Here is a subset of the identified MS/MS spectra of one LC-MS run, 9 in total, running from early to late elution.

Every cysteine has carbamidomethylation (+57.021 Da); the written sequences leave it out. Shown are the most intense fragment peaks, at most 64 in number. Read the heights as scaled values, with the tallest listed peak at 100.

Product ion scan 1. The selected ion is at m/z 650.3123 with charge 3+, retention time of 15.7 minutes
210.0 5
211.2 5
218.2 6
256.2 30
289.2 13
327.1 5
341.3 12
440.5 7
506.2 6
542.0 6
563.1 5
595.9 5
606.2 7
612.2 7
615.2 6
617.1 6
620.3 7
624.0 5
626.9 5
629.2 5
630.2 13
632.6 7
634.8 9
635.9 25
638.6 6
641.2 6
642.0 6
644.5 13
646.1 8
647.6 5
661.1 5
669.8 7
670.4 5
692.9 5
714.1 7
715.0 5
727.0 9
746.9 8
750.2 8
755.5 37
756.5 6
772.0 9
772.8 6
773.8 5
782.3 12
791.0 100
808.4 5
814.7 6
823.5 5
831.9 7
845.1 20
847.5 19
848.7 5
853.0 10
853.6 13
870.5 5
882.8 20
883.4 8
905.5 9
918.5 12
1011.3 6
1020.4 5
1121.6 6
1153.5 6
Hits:
1. LAAIAGNCGTDAECKQAAK - 99%
Assignments: {"218.2": "y2", "256.2": "b3", "289.2": "y3", "644.5": "prec-H2O+++", "669.8": "y12++", "727.0": "y13++", "755.5": "y14++", "782.3": "y15-NH3++ or y15-H2O++", "791.0": "y15++", "847.5": "y16++", "882.8": "y17++", "905.5": "y8", "918.5": "y18++", "1020.4": "y9", "1121.6": "y10"}

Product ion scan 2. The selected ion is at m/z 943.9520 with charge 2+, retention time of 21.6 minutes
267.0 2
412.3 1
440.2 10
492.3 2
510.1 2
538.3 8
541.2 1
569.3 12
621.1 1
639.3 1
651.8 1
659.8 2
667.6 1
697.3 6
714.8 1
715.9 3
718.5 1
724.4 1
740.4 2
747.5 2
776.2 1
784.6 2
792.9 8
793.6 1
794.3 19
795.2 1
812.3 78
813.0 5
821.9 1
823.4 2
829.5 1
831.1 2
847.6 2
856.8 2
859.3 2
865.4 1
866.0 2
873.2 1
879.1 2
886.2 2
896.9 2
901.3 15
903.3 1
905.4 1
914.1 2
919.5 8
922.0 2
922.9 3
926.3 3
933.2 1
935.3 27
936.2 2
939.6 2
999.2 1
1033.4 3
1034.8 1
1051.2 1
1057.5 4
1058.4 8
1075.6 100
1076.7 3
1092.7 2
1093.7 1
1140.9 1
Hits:
1. [Acetyl]-MEHEKDPGWQYLRR - 99%
Assignments: {"440.2": "b3", "538.3": "y8++", "569.3": "b4", "659.8": "y10++", "697.3": "b5", "792.9": "y12++", "794.3": "b6-H2O", "812.3": "b6", "1075.6": "y8", "1076.7": "y8 iso1"}

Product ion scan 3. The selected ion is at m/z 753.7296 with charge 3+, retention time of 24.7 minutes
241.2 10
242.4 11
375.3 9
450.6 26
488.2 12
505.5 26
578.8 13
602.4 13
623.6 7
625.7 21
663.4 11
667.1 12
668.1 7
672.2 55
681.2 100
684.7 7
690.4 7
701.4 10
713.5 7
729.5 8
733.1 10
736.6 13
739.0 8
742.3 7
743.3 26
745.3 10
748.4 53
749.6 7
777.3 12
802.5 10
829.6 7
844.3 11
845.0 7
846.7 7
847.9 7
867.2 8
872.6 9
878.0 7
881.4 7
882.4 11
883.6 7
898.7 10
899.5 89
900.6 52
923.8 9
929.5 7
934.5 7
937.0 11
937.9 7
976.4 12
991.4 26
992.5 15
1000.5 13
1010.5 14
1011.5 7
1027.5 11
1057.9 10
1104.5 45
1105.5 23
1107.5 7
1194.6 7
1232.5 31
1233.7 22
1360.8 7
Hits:
1. [Acetyl]-SEQTERAFLKQPTVNLNNK - 99%
Assignments: {"241.2": "b2-H2O", "375.3": "y3", "488.2": "b4 or y4", "505.5": "y9-H2O++", "578.8": "y10++", "602.4": "y5", "667.1": "b17+++", "681.2": "b11++", "701.4": "y6", "729.5": "b12++", "745.3": "a6", "802.5": "y7", "829.6": "b14++", "844.3": "b7", "881.4": "y8-H2O", "882.4": "y8-NH3", "883.6": "y8-NH3 iso1", "899.5": "y8", "900.6": "y8 iso1", "937.0": "y16++", "991.4": "b8", "992.5": "b8 iso1", "1000.5": "b17++", "1027.5": "y9", "1104.5": "b9", "1105.5": "b9 iso1", "1232.5": "b10", "1233.7": "b10 iso1", "1360.8": "b11"}

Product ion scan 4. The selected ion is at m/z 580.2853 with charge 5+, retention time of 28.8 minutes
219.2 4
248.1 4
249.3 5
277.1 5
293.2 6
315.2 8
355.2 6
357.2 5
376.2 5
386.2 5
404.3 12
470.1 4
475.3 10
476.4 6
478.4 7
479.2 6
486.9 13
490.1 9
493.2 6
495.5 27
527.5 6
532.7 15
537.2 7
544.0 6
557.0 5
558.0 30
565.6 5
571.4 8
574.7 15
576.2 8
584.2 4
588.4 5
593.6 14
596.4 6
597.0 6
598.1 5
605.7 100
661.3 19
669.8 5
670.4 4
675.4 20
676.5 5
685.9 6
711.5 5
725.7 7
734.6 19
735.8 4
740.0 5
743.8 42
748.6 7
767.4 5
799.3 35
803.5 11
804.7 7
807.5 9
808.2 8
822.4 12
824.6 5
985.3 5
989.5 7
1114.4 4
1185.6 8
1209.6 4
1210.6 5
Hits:
1. SMEKFAGAYEAVQFEPCQLLKDHAK - 99%
Assignments: {"219.2": "b2", "355.2": "y3", "376.2": "b7++", "470.1": "y4", "490.1": "y12-H2O+++", "558.0": "b10++", "593.6": "b11++", "605.7": "y10++", "669.8": "y11++", "711.5": "y6", "734.6": "y12-H2O++", "743.8": "y12++", "807.5": "y13++ or y7-NH3", "822.4": "b8", "824.6": "y7", "985.3": "b9", "1114.4": "b10", "1185.6": "b11", "1209.6": "y10"}

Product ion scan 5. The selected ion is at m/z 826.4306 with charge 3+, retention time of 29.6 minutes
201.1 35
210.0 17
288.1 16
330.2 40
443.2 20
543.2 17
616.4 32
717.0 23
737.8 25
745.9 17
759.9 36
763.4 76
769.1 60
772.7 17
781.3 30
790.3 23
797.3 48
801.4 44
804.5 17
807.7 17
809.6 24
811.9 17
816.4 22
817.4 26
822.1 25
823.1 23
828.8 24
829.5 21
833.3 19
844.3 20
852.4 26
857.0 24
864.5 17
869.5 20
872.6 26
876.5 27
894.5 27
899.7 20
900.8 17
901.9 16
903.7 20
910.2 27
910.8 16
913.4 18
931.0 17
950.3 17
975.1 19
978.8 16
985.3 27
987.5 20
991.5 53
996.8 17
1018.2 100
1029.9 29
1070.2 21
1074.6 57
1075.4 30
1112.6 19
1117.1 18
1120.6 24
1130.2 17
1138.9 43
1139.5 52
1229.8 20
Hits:
1. SLELSEEKALEKEDIFAEQIR - 99%
Assignments: {"201.1": "b2", "288.1": "y2", "330.2": "b3", "443.2": "b4", "616.4": "y5", "717.0": "y18+++", "745.9": "y12++", "759.9": "y19+++", "763.4": "y6", "781.3": "y13++", "801.4": "b14++", "876.5": "y7", "910.2": "y15++", "987.5": "b9", "991.5": "y8", "1018.2": "y17++", "1074.6": "y18++", "1120.6": "y9", "1139.5": "y19++", "1229.8": "b11"}

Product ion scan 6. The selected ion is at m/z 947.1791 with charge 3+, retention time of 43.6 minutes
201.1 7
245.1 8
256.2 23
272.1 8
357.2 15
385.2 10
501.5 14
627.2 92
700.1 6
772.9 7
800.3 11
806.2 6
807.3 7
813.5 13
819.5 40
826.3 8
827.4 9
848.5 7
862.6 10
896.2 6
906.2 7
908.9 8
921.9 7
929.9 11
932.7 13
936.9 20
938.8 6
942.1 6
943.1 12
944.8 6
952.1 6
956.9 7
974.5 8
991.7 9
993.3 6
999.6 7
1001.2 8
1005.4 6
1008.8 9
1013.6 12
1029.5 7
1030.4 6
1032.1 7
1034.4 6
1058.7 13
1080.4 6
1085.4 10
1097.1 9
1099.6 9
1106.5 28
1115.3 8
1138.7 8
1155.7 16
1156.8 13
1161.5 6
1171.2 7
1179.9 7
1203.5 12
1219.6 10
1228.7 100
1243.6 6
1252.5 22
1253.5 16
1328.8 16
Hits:
1. LAAEPFGELTSLKETPPGPGFGLQAALK - 99%
Assignments: {"256.2": "b3", "357.2": "a4", "385.2": "b4", "501.5": "y10++", "627.2": "y13++", "806.2": "y16++", "819.5": "y24+++", "862.6": "y17++", "906.2": "y18++", "1013.6": "y20++", "1029.5": "b10", "1030.4": "b10 iso1", "1058.7": "y11", "1097.1": "y22-H2O++", "1106.5": "y22++", "1138.7": "y12-NH3", "1155.7": "y12", "1156.8": "y12 iso1", "1179.9": "y23++", "1219.6": "b24++"}

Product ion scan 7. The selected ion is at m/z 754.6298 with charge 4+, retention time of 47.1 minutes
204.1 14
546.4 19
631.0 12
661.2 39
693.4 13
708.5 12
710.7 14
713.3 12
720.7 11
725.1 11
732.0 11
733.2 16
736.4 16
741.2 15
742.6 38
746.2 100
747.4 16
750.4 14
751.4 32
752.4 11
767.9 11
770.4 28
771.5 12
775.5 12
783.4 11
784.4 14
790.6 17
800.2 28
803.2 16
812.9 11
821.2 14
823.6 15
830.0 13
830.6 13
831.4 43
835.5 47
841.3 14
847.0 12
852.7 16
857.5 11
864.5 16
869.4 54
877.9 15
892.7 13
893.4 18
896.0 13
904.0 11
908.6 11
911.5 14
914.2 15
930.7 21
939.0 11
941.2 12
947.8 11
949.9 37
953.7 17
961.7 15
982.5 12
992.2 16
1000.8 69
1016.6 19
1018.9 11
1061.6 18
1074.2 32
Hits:
1. GVWKGLEVFTNDADYMKMVGLDTGLAGK - 99%
Assignments: {"204.1": "y2", "546.4": "y6", "661.2": "y7", "742.6": "y14++", "750.4": "prec-H2O++++", "770.4": "b7", "771.5": "b7 iso1", "800.2": "y15++", "831.4": "y9", "835.5": "y16++", "869.4": "b8", "893.4": "y17++", "914.2": "b16++", "930.7": "y10", "949.9": "y18++", "1000.8": "y19++", "1016.6": "b9", "1061.6": "y11", "1074.2": "y20++"}

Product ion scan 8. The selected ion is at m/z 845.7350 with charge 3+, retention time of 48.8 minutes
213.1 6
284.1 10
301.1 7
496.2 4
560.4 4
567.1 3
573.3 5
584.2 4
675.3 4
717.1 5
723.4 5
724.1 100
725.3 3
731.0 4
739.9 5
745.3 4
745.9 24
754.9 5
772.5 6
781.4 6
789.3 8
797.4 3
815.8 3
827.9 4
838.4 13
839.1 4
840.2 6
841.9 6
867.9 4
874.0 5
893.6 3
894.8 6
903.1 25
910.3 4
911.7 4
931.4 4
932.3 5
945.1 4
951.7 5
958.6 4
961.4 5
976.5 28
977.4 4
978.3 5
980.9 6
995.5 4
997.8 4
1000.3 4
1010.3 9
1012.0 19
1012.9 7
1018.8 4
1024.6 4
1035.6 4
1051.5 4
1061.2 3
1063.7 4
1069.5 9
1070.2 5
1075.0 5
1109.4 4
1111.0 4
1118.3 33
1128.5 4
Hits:
1. [Acetyl]-SGNPDAFENDPGFPFLGISREAR - 90%
Assignments: {"284.1": "b3-NH3", "301.1": "b3", "584.2": "b6", "724.1": "y13++", "745.9": "y20+++", "781.4": "y14++", "838.4": "y15++", "903.1": "y16++ or b17++", "976.5": "y17++", "1012.0": "y18++", "1069.5": "y19++", "1118.3": "y20++"}

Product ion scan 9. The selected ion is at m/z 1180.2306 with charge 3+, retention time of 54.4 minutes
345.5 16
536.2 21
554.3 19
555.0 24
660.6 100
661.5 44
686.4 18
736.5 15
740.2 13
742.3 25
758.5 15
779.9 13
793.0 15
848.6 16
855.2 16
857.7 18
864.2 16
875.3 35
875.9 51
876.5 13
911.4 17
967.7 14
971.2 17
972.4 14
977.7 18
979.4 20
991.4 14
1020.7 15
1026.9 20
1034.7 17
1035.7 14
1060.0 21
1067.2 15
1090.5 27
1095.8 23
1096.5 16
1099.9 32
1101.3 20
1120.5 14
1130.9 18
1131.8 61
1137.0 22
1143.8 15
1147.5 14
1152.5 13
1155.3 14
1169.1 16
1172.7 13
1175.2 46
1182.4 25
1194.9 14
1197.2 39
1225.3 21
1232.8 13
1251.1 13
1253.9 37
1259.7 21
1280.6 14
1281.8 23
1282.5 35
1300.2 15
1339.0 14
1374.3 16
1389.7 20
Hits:
1. [Gln->pyro-Glu]-QRPREEQAEPDGEEDALNAAAMLGIQAEEFLK - 90%
Assignments: {"536.2": "y4", "554.3": "b9++", "660.6": "b11++", "736.5": "y6", "875.3": "b15++", "967.7": "b17++", "977.7": "y8", "1034.7": "y9", "1035.7": "y9 iso1", "1060.0": "b19++", "1090.5": "b9-NH3", "1095.8": "b20++", "1130.9": "b21++", "1131.8": "b31+++", "1147.5": "y10"}

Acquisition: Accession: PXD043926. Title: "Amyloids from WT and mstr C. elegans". organism=Caenorhabditis elegans. The study profiles the amyloid proteome of Caenorhabditis elegans, comparing wild-type (N2) worms with an mstr strain. Amyloids were enriched from young adult worms and analysed by bottom-up proteomics. Young adult worms homogenized in NP-40 lysis buffer, Benzonase-treated; insoluble pellet washed, amyloids recovered in water washes and salted out with 200 mM NaCl; trypsin and chymotrypsin digestion; Orbitrap Fusion Lumos LC-MS/MS. The sample: strain: N2; genotype: wild type; material: whole worms; time: young adult; extract: amyloid enrichment (water-recovered, NaCl-precipitated insoluble fraction). Proteins were proteolysed with trypsin. Fragment spectra were generated by HCD and measured on Orbitrap Fusion Lumos. Fragment m/z values are accurate only to about 0.5.